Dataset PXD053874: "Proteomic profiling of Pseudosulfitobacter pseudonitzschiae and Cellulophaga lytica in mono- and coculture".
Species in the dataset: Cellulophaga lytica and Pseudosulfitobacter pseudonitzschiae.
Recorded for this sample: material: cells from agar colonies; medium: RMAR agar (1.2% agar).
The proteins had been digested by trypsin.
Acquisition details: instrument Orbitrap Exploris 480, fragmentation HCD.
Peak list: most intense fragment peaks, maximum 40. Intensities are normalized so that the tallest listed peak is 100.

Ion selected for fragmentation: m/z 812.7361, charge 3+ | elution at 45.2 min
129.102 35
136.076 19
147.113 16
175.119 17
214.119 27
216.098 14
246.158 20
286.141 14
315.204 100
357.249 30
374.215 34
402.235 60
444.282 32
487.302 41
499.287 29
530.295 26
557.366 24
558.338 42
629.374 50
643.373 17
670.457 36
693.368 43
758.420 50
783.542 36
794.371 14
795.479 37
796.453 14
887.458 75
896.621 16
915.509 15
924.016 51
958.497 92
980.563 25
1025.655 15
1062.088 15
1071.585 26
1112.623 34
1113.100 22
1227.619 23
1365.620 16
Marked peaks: 136.08 imm(Y); 175.12 y1; 216.10 SGA internal; 246.16 y2; 286.14 IDG internal; 374.22 y3; 487.30 y4; 558.34 y5; 629.37 y6; 758.42 y7; 887.46 y8; 958.50 y9; 1071.59 y10; 1365.62 b14
Candidates, best first:
- LDDSSYIDGLSGAALAEEAALQAR | 0.90
Mods: none
Elemental formula: C103H166N28O40
Theoretical neutral mass: 2435.1816 Da
Error: +2.0 ppm
Intensity explained: 39%
Backbone bonds with an ion: 10 of 23
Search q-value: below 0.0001
Source protein: RagB/SusD domain-containing protein (Celly_0666, F0RB99)
Measured neutral mass: 2435.186 Da
Order not fixed by the main ion series: L1-A14
Probably mixed in: VNTYLPNHDTSGLEILILSPLK (3+, m/z 813.12): 147.11 y1; 214.12 b2; 357.25 y3; 444.28 y4; 557.37 y5; 670.46 y6; 783.54 y7; 896.62 y8